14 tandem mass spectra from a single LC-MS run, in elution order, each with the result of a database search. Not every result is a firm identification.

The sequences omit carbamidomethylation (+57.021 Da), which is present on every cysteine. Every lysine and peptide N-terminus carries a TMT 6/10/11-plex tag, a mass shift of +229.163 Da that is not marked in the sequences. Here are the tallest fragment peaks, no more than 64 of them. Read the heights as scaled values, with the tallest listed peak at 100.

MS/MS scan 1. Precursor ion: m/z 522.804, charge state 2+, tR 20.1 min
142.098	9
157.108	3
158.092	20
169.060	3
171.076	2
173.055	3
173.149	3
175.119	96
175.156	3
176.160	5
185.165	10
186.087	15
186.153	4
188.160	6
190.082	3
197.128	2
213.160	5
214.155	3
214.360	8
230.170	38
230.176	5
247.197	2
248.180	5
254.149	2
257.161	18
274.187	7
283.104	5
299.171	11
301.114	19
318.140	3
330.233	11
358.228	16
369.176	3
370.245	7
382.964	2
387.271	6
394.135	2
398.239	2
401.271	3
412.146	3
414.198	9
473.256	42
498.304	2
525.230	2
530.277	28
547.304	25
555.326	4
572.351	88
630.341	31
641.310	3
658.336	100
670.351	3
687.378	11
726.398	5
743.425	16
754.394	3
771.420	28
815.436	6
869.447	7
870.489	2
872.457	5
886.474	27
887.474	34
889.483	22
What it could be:
1. QN[Deamidated]GQLVR, 99%
Formula: C41[13C]4H78N13[15N]O14
Calculated mass: 1043.5926 Da
Backbone bonds with an ion: 6 of 6
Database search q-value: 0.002
Organism: Mus musculus
Fragment annotation: 175.119 y1, 274.187 y2, 387.271 y3, 572.351 y5, 687.378 y6, 358.228 b1, 473.256 b2, 530.277 b3, 658.336 b4, 771.420 b5, 870.489 b6, 157.108 y1-18, 158.092 y1-17, 257.161 y2-17, 370.245 y3-17, 498.304 y4-17, 555.326 y5-17, 670.351 y6-17, 641.310 b4-17, 754.394 b5-17, 330.233 a1, 630.341 a4, 743.425 a5, 173.055 int N[Deamidated]G, 185.165 int LV-28, 186.087 int GQ, 213.160 int LV, 299.171 int GQL, 301.114 int N[Deamidated]GQ, 398.239 int GQLV, 414.198 int N[Deamidated]GQL, 230.170 tag ion

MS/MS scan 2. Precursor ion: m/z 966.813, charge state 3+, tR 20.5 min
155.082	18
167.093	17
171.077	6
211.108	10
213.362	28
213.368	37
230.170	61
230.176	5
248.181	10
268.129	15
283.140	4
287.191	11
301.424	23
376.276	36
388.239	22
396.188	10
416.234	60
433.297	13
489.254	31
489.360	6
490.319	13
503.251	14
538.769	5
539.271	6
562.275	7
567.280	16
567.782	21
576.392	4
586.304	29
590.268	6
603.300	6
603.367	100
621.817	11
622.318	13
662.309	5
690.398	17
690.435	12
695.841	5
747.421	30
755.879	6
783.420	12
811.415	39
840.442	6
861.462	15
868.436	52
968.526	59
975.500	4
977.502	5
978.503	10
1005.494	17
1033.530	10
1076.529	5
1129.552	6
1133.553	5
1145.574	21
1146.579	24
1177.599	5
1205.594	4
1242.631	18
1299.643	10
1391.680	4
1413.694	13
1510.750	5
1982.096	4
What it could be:
1. GEP[Oxidation]GPQGHAGAQGPP[Oxidation]GPP[Oxidation]GNNGSP[Oxidation]GGK, 70%
Fragment annotation: 376.276 y1, 433.297 y2, 490.319 y3, 603.367 y4, 690.398 y5, 747.421 y6, 861.462 y7, 975.500 y8, 1145.574 y10, 1242.631 y11, 621.817 y11^2, 1299.643 y12, 287.191 b1, 416.234 b2, 586.304 b4, 811.415 b6, 868.436 b7, 1005.494 b8, 503.251 b8^2, 1076.529 b9, 538.769 b9^2, 1133.553 b10, 567.280 b10^2, 388.239 a2, 783.420 a6, 840.442 a7, 977.502 a8, 155.082 int GP, 171.077 int P[Oxidation]G, 211.108 int PP[Oxidation], 268.129 int P[Oxidation]GP, 283.140 int GPQ, 396.188 int P[Oxidation]GPQ, 590.268 int P[Oxidation]GPQGH, 230.170 tag ion, 539.271 b9^2 isotope, 567.782 b10^2 isotope, 622.318 y11^2 isotope, 1146.579 y10 isotope

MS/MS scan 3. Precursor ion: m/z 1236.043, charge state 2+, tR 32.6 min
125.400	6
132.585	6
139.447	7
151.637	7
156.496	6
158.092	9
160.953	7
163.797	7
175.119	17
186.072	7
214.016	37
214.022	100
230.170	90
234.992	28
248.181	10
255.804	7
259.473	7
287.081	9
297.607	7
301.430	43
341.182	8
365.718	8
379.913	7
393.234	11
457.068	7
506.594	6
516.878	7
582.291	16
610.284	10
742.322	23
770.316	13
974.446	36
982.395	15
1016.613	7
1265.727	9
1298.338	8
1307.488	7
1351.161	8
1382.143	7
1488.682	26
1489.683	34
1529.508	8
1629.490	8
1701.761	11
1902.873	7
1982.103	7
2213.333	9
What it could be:
1. YGCCPDGVSAAEGPQQAGCTR isolated at M+1, 90%
Formula: C96[13C]4H157N30[15N]O36S3
Calculated mass: 2469.0674 Da
Backbone bonds with an ion: 6 of 20
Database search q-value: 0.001
Organism: Mus musculus
Fragment annotation: 175.119 y1, 974.446 y9, 1488.682 y15, 393.234 b1, 610.284 b3, 770.316 b4, 982.395 b6, 158.092 y1-17, 582.291 a3, 742.322 a4, 230.170 tag ion, 1489.683 y15 isotope

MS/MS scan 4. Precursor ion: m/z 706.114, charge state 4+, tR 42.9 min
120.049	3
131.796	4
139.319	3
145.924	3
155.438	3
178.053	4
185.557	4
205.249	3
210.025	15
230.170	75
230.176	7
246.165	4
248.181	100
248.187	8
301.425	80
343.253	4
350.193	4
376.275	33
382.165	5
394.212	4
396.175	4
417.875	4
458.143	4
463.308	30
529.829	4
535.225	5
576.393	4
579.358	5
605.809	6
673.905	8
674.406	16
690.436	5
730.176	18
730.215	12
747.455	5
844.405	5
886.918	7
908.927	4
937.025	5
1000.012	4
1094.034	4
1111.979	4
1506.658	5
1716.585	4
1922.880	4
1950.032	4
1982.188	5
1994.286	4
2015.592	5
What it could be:
1. RQAQQDRDEMAEEVASGNLSK isolated at M+1, 90%
Formula: C109[13C]8H196N34[15N]2O42S
Calculated mass: 2819.4238 Da
Backbone bonds with an ion: 7 of 20
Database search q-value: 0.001
Organism: Mus musculus
Fragment annotation: 376.275 y1, 463.308 y2, 576.393 y3, 690.436 y4, 747.455 y5, 844.405 b12^2, 908.927 b13^2, 605.809 b8-17^2, 230.170 tag ion

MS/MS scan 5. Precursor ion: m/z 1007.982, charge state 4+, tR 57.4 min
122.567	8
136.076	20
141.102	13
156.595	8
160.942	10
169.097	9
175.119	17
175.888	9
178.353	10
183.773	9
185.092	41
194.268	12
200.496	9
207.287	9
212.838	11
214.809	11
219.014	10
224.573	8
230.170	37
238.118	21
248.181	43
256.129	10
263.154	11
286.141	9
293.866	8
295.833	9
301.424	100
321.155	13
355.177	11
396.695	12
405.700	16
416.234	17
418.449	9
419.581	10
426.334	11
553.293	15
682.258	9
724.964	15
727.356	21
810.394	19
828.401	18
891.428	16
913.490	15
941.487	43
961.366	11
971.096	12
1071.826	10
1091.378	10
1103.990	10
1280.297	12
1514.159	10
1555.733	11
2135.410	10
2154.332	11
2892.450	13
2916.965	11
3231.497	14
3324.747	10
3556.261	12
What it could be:
1. GEHSSTLPASTPSYTSGTSPTSLSSLEEDSDSSPSRR isolated at M+2, 60%
Fragment annotation: 175.119 y1, 891.428 y8, 416.234 b2, 553.293 b3, 727.356 b5, 828.401 b6, 941.487 b7, 355.177 b5-18^2, 810.394 b6-18, 405.700 b6-18^2, 913.490 a7, 238.118 int PAS-18, 256.129 int PAS, 286.141 int STP, 136.076 imm(Y), 230.170 tag ion

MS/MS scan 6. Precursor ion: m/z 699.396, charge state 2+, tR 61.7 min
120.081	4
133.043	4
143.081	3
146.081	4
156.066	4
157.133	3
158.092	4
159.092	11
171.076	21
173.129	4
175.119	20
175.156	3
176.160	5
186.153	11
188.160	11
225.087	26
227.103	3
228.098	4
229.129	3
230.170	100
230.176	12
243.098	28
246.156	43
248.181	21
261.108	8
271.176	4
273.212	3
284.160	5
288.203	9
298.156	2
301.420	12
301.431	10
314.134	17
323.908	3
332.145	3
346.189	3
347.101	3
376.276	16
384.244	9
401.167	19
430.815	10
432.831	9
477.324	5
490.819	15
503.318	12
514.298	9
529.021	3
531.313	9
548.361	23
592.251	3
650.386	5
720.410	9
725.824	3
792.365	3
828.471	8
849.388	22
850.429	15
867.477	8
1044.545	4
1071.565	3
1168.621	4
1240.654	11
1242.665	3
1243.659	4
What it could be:
1. PGFFGDATK, 99%
Formula: C60[13C]8H102N12[15N]2O17
Calculated mass: 1396.7756 Da
Backbone bonds with an ion: 7 of 8
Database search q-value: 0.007
Organism: Mus musculus
Fragment annotation: 376.276 y1, 477.324 y2, 548.361 y3, 720.410 y5, 867.477 y6, 1071.565 y8, 384.244 b2, 531.313 b3, 850.429 b6, 503.318 a3, 120.081 imm(F), 230.170 tag ion

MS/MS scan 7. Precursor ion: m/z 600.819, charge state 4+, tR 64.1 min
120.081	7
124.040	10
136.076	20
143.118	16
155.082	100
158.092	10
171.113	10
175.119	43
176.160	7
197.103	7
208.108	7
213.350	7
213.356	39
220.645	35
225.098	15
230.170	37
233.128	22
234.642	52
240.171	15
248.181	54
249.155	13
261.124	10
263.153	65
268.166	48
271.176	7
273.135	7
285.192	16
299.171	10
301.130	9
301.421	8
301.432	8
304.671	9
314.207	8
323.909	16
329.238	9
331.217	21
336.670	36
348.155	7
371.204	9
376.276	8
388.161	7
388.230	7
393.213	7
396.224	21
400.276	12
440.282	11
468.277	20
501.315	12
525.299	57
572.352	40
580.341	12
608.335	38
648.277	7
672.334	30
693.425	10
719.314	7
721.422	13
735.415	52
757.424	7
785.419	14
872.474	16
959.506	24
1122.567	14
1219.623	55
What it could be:
1. THGM[Oxidation]LPGLQPYSHYALNVR isolated at M+1, 99%
Formula: C105[13C]4H168N29[15N]O29S
Calculated mass: 2398.2419 Da
Backbone bonds with an ion: 14 of 18
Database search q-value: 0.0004
Organism: Mus musculus
Fragment annotation: 175.119 y1, 388.230 y3, 501.315 y4, 572.352 y5, 735.415 y6, 872.474 y7, 959.506 y8, 1122.567 y9, 1219.623 y10, 331.217 b1, 468.277 b2, 234.642 b2^2, 525.299 b3, 263.153 b3^2, 672.334 b4, 336.670 b4^2, 785.419 b5, 393.213 b5^2, 158.092 y1-17, 371.204 y3-17, 608.335 b4-64, 721.422 b5-64, 440.282 a2, 757.424 a5, 143.118 int GL-28, 155.082 int PG, 171.113 int GL, 197.103 int SH-28, 225.098 int SH, 233.128 int PY-28, 261.124 int PY, 268.166 int LPG, 273.135 int HY-28, 299.171 int GLQ, 301.130 int HY, 348.155 int PYS, 388.161 int YSH, 396.224 int PGLQ, 648.277 int PYSHY, 719.314 int PYSHYA, 136.076 imm(Y), 230.170 tag ion

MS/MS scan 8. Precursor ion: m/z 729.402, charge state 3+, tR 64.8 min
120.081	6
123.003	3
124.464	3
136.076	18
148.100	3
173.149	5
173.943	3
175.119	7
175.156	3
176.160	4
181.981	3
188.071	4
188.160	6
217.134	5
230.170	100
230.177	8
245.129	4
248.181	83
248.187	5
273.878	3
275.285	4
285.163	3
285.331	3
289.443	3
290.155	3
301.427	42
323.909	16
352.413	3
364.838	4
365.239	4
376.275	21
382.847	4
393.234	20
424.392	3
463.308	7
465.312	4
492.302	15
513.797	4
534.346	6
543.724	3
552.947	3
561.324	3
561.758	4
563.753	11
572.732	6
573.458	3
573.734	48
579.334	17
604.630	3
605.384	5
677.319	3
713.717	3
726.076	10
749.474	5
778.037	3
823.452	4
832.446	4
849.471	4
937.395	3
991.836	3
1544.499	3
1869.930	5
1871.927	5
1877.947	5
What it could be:
1. YVSPFNRPFNEAASK isolated at M+1, 98%
Formula: C95[13C]8H155N23[15N]2O27
Calculated mass: 2184.1733 Da
Backbone bonds with an ion: 8 of 14
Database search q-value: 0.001
Organism: Mus musculus
Fragment annotation: 376.275 y1, 463.308 y2, 534.346 y3, 605.384 y4, 393.234 b1, 492.302 b2, 579.334 b3, 823.452 b5, 561.324 b3-18, 365.239 a1, 120.081 imm(F), 136.076 imm(Y), 230.170 tag ion

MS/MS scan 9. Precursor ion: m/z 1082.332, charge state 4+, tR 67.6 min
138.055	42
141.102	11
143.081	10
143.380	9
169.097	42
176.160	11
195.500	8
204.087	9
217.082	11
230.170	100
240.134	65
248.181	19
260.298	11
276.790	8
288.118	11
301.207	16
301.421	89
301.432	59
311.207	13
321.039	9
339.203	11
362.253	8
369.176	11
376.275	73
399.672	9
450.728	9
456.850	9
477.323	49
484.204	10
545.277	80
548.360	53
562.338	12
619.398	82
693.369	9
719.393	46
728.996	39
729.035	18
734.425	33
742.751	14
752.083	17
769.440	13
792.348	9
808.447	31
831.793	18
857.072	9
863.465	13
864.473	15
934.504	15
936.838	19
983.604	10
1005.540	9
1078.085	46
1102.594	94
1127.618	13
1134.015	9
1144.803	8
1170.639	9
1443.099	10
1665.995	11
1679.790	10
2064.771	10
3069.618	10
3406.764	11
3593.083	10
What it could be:
1. AEDGPAKEEPKQ[Deamidated]ADVPAAVTDAAATTPAAEDAATK isolated at M+1, 65%
2. AEDGPAKEEPKQADVPAAVTDAAATTPAAEDAATK isolated at M+2, 25%
Organism: Mus musculus
Fragment annotation under the best match: 376.275 y1, 477.323 y2, 548.360 y3, 619.398 y4, 734.425 y5, 863.465 y6, 934.504 y7, 1005.540 y8, 1102.594 y9, 3069.618 y27, 301.207 b1, 545.277 b3, 693.369 b9^2, 1078.085 b14^2, 1127.618 b15^2, 752.083 b15^3, 831.793 b18^3, 936.838 b21^3, 141.102 int PA-28, 143.081 int AA, 169.097 int PA, 217.082 int TD, 240.134 int PAA, 288.118 int TDA, 339.203 int VPAA, 369.176 int PAAE, 484.204 int PAAED, 230.170 tag ion, 864.473 y6 isotope

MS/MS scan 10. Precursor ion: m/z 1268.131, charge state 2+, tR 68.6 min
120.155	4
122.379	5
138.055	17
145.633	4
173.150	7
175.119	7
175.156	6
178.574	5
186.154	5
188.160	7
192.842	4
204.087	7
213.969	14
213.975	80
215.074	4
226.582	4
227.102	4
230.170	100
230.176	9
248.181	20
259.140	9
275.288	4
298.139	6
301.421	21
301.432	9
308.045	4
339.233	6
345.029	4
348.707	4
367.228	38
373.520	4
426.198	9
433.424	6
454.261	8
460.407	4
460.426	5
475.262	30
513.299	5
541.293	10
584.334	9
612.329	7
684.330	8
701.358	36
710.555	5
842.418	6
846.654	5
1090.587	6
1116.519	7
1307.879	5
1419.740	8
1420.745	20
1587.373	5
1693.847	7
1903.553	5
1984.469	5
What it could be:
1. HSSATESADSIEIYIPEAQTR isolated at M+1, 99%
Formula: C105[13C]4H173N28[15N]O40
Calculated mass: 2533.2499 Da
Backbone bonds with an ion: 10 of 20
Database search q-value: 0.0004
Organism: Mus musculus
Fragment annotation: 175.119 y1, 475.262 y4, 701.358 y6, 1090.587 y9, 1419.740 y12, 367.228 b1, 454.261 b2, 541.293 b3, 612.329 b4, 842.418 b6, 259.140 y2-17, 684.330 y6-17, 339.233 a1, 513.299 a3, 584.334 a4, 298.139 int PEA, 426.198 int PEAQ, 230.170 tag ion, 1420.745 y12 isotope

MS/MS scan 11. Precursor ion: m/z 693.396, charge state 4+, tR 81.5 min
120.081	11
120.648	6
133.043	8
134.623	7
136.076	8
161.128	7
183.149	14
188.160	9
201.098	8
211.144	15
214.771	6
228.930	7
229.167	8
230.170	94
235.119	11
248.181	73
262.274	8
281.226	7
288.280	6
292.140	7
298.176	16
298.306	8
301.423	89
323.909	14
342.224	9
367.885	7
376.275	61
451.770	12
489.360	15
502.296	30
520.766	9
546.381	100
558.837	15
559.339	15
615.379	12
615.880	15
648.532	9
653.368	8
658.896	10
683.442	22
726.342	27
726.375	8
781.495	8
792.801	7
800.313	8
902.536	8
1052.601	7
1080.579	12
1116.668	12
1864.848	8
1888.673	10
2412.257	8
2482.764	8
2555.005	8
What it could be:
1. EKGETLLSPLVM[Oxidation]CGPHGLK isolated at M+1, 70%
2. EKGETLLSP[Oxidation]LVMCGPHGLK isolated at M+1, 15%
3. EKGETLLSPLVMCGP[Oxidation]HGLK isolated at M+1, 15%
Organism: Mus musculus
Fragment annotation under the best match: 376.275 y1, 489.360 y2, 546.381 y3, 683.442 y4, 342.224 y4^2, 902.536 b4, 451.770 b4^2, 502.296 b5^2, 1116.668 b6, 558.837 b6^2, 615.379 b7^2, 658.896 b8^2, 1080.579 y8-64, 292.140 int GPH, 298.176 int LSP, 133.043 imm(C(cam)), 230.170 tag ion, 559.339 b6^2 isotope, 615.880 b7^2 isotope

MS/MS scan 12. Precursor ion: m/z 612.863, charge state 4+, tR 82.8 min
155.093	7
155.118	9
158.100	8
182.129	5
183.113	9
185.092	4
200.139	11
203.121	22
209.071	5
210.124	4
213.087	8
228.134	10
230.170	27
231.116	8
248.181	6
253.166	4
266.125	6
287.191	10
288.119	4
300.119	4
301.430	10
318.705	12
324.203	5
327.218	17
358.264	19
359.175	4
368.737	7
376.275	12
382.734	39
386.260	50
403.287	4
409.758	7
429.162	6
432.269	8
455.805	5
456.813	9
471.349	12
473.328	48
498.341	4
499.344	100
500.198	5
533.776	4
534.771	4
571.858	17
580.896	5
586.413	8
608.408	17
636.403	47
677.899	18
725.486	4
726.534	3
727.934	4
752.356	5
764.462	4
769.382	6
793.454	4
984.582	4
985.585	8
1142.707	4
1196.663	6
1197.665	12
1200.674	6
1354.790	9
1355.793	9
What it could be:
1. GVLHQVMVPDSEALRIPK isolated at M+1, 99%
Formula: C104[13C]8H189N27[15N]2O29S
Calculated mass: 2446.4136 Da
Backbone bonds with an ion: 11 of 17
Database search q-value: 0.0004
Organism: Mus musculus
Fragment annotation: 376.275 y1, 473.328 y2, 586.413 y3, 1142.707 y8, 571.858 y8^2, 1354.790 y10, 677.899 y10^2, 287.191 b1, 386.260 b2, 499.344 b3, 636.403 b4, 318.705 b4^2, 764.462 b5, 382.734 b5^2, 432.269 b6^2, 725.486 y4-17, 358.264 a2, 471.349 a3, 608.408 a4, 185.092 int PD-28, 200.139 int QV-28, 203.121 int VM-28, 213.087 int PD, 228.134 int QV, 231.116 int VM, 266.125 int HQ, 288.119 int SEA, 300.119 int PDS, 359.175 int QVM, 429.162 int PDSE, 500.198 int PDSEA, 230.170 tag ion, 1355.793 y10 isotope

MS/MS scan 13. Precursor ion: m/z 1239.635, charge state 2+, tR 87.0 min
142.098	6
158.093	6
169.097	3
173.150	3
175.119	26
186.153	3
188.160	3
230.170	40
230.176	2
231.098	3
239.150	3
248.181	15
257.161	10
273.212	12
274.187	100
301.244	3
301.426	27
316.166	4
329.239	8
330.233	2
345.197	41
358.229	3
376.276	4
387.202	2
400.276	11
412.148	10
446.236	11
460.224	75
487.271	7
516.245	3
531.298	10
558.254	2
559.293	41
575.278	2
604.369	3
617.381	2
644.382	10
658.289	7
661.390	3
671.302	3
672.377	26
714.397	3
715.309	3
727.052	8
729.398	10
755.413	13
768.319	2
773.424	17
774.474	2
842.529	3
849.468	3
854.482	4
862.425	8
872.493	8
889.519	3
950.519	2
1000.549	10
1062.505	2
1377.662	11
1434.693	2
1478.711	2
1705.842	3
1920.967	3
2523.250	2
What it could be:
1. N[Deamidated]DVITVQTPAFAESVTEGDVR, 99%
Formula: C104[13C]4H173N26[15N]O39
Calculated mass: 2477.2489 Da
Backbone bonds with an ion: 14 of 20
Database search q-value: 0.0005
Organism: Mus musculus
Fragment annotation: 175.119 y1, 274.187 y2, 446.236 y4, 575.278 y5, 862.425 y8, 1062.505 y10, 1377.662 y13, 1478.711 y14, 1705.842 y16, 345.197 b1, 460.224 b2, 559.293 b3, 672.377 b4, 773.424 b5, 872.493 b6, 1000.549 b7, 158.093 y1-17, 257.161 y2-17, 558.254 y5-17, 755.413 b5-18, 854.482 b6-18, 531.298 a3, 644.382 a4, 169.097 int PA, 231.098 int TE, 316.166 int PAF, 387.202 int PAFA, 516.245 int PAFAE, 230.170 tag ion

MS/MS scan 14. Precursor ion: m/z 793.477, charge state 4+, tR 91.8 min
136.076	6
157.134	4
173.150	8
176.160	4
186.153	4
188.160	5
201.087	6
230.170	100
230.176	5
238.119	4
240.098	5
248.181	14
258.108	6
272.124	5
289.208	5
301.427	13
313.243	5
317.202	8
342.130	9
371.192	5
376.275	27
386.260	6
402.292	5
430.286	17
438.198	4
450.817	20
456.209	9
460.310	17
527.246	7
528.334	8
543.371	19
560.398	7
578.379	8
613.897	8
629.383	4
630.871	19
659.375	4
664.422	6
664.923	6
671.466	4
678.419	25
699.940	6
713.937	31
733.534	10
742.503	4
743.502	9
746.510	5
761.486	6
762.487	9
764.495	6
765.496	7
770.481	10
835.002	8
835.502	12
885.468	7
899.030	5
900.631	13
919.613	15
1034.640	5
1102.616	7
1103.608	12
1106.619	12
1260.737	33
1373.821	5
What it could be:
1. SLLKPSAAEAIEQLPEDWKK isolated at M+1, 99%
Formula: C134[13C]16H245N29[15N]4O40
Calculated mass: 3168.8570 Da
Backbone bonds with an ion: 16 of 19
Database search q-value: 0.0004
Organism: Mus musculus
Fragment annotation: 376.275 y1, 733.534 y2, 919.613 y3, 460.310 y3^2, 1034.640 y4, 1260.737 y6, 630.871 y6^2, 1373.821 y7, 317.202 b1, 430.286 b2, 543.371 b3, 900.631 b4, 450.817 b4^2, 578.379 b7^2, 613.897 b8^2, 678.419 b9^2, 713.937 b10^2, 770.481 b11^2, 835.002 b12^2, 899.030 b13^2, 289.208 a1, 402.292 a2, 201.087 int AE, 240.098 int EQ-18, 258.108 int EQ, 272.124 int AAE, 342.130 int PED, 371.192 int IEQ, 456.209 int PSAAE, 527.246 int PSAAEA, 659.375 int DWK, 885.468 int PEDWK, 230.170 tag ion, 835.502 b12^2 isotope

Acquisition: The sample originates from Mus musculus. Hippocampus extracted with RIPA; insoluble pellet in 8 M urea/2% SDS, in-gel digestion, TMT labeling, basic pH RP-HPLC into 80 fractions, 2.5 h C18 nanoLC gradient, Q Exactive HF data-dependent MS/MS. Sample conditions: run type: fraction series; material: hippocampus; time: 12 months of age; extract: RIPA-insoluble fraction (8 M urea, 2% SDS); tmt mix: wild type and N40K transgenic; fraction: 25. Digest: trypsin. Instrument: Q Exactive HF; fragmentation: HCD.